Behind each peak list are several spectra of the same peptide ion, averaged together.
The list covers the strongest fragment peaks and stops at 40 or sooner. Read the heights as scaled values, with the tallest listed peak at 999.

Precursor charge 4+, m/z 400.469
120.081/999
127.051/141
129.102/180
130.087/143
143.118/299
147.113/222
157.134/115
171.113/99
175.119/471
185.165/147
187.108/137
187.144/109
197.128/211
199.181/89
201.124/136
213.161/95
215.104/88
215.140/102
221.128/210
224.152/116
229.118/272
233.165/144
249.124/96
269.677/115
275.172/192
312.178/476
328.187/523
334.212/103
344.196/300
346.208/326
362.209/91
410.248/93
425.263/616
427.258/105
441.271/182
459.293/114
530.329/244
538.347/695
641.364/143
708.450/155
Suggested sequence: ITFIDGDEGILLHR
Conf.: high, 99%
Also possible: none found
Modified residues: none
Share of listed intensity explained: 62%
Source protein: Citrate synthase (gltA, P0ABH7)
Location: 57-70
Taxon: Escherichia coli
Ion assignments: 120.081 immonium F | 143.118 int. GI-CO | 171.113 int. GI | 175.119 y1 | 187.144 a2 | 197.128 b2-H2O | 201.124 int. ID-CO | 215.140 b2 | 221.128 int. TF-CO | 229.118 int. ID | 249.124 int. TF | 269.677 y4++ | 312.178 y2 | 334.212 a3 | 344.196 b3-H2O | 362.209 b3 | 410.248 y7-H2O++ | 425.263 y3 | 538.347 y4 | 708.450 y6

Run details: The sample under study is from Escherichia coli. The spectra were recorded with HCD fragmentation.